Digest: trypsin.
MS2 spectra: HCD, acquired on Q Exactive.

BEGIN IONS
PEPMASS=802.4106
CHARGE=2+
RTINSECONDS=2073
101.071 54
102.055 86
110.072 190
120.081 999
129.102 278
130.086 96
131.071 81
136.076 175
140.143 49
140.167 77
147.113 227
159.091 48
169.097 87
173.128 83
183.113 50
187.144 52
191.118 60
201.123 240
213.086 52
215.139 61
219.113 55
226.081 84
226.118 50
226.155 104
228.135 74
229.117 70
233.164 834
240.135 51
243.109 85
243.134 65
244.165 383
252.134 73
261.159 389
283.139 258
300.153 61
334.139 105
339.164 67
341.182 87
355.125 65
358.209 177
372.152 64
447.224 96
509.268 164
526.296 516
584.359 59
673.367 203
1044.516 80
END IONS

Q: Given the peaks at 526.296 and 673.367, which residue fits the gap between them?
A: Peak-to-peak difference 147.071; matches phenylalanine (F), residue mass 147.068.

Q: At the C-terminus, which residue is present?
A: The residue is lysine (K).

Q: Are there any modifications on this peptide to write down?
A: Negative.

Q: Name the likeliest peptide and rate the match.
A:
- LFADINQEFPANPK	high

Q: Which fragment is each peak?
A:
| m/z | ion |
|---|---|
| 101.071 | imm Q |
| 102.055 | imm E |
| 120.081 | imm F |
| 129.102 | y1-H2O |
| 130.086 | y1-NH3 |
| 147.113 | y1 |
| 169.097 | internal PA |
| 191.118 | internal FA-CO |
| 201.123 | internal DI-CO |
| 219.113 | internal FA |
| 226.155 | y2-H2O |
| 228.135 | internal IN |
| 229.117 | internal DI |
| 233.164 | a2 |
| 243.109 | internal NQ |
| 244.165 | y2 |
| 261.159 | b2 |
| 283.139 | internal PAN |
| 300.153 | internal ADI |
| 334.139 | internal FAD |
| 341.182 | y3-NH3 |
| 358.209 | y3 |
| 372.152 | internal NQE |
| 447.224 | b4 |
| 509.268 | y5-NH3 |
| 526.296 | y5 |
| 673.367 | y6 |
| 1044.516 | y9 |

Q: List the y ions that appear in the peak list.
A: y1, y2, y3, y5, y6 and y9.

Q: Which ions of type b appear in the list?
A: b2 and b4.